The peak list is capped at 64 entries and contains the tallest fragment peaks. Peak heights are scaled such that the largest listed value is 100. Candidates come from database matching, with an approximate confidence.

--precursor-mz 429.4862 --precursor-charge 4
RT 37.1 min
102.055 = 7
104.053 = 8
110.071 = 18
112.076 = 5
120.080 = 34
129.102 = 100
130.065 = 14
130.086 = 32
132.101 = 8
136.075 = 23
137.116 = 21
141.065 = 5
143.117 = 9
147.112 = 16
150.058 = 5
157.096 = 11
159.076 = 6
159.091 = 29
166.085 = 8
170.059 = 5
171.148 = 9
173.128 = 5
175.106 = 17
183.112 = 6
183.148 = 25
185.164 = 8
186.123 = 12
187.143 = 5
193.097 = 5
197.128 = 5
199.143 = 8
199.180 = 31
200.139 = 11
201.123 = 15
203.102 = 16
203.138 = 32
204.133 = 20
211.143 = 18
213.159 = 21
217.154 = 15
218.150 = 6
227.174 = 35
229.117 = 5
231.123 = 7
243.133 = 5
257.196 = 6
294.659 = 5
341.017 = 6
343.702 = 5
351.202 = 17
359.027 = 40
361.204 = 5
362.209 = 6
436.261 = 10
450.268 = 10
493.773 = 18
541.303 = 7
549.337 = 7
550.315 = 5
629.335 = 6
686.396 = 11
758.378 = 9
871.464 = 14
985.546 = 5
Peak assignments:
147.112 y1 +K
204.133 y2 +G
351.202 y3 +F
450.268 y4 +V
549.337 y5 +V
686.396 y6 +H
343.702 y6 2+
436.261 y8 2+ +GK
493.773 y9 2+ +D
550.315 y10 2+ +L
200.139 b2 +AK
129.102 y1-H2O
130.086 y1-NH3
186.123 y2-H2O
183.112 b2-NH3
102.055 imm(E)
110.071 imm(H)
120.080 imm(F)
159.091 imm(W)
ID: AKTEWLDGKHVVFGK (confidence 0.99)
Formula: C80H123N21O21
Monoisotopic mass: 1713.9202 Da
Share of listed intensity explained: 41%
Cleavages seen: 10 of 14
Source protein: Peptidyl-prolyl cis-trans isomerase A (PPIA, P62937)

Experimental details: Origin (species): Homo sapiens. The sample: material: cell lysate; method: SILAC, Q Exactive; silac pair: MCF-10A vs MCF-7. Ion dissociation was performed by HCD.